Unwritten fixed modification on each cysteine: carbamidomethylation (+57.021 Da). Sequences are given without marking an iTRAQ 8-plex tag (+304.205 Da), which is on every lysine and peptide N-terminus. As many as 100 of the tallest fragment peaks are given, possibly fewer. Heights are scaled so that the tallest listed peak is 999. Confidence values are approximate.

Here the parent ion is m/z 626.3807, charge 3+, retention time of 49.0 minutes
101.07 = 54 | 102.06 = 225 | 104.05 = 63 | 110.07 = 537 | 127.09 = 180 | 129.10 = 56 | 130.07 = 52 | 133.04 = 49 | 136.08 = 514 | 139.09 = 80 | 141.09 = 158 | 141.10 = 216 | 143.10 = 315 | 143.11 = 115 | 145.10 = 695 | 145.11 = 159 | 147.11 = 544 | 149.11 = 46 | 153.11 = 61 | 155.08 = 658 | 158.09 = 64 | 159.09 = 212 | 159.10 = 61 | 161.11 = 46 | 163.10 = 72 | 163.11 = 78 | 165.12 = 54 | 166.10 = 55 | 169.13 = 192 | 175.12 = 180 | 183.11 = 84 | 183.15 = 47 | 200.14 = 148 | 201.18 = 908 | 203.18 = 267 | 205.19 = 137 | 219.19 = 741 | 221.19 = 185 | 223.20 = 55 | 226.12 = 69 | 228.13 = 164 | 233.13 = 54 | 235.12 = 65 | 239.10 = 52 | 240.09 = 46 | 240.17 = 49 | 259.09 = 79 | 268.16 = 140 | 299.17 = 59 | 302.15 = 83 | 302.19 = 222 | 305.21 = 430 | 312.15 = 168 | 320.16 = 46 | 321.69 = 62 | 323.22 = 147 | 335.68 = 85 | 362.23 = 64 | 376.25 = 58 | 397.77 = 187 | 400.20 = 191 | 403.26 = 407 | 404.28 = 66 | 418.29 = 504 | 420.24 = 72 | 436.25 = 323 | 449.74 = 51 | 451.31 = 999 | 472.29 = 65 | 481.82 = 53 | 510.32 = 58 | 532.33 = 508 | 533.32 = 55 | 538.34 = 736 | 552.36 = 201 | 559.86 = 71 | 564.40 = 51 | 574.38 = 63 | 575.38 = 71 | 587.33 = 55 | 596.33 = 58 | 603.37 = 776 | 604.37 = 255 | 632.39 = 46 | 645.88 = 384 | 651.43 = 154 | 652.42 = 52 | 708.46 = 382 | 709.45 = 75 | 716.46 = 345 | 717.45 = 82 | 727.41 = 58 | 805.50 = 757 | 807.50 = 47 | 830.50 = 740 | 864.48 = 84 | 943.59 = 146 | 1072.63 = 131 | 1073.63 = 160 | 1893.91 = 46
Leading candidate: INALNLEPGLSK (confidence 99%)
Elemental formula: C70[13C]14H145N21[15N]2O24 | Theoretical neutral mass: 1876.1243 Da | Intensity explained: 38% | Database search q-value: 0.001 | Protein: Uncharacterized protein (PCOR1329_LOCUS23611, A0ABN9RUF8) | Position in protein: 48-59 | Precursor neutral mass: 1876.120 Da
Labelled peaks:
- imm(E), 102.06
- int(PGL), 268.16
- int(NAL), 299.17
- intact tag, 305.21
- y5 2+, 403.26
- b1, 418.29
- y1, 451.31
- b2, 532.33
- y2, 538.34
- a3, 575.38
- b3, 603.37
- y3, 651.43
- y4, 708.46
- b4, 716.46
- y5, 805.50
- b5, 830.50
- b6, 943.59
- b7, 1072.63
- b7 isotope, 1073.63

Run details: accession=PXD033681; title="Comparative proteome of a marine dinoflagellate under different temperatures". This one is from Prorocentrum donghaiense. Sample details: material: cells; medium: K medium in filtered seawater (30 psu); itraq mix: 19, 22, 25 and 28 °C, two biological replicates each. Proteolysis was carried out with trypsin. Note that the data were acquired on Q Exactive with HCD fragmentation.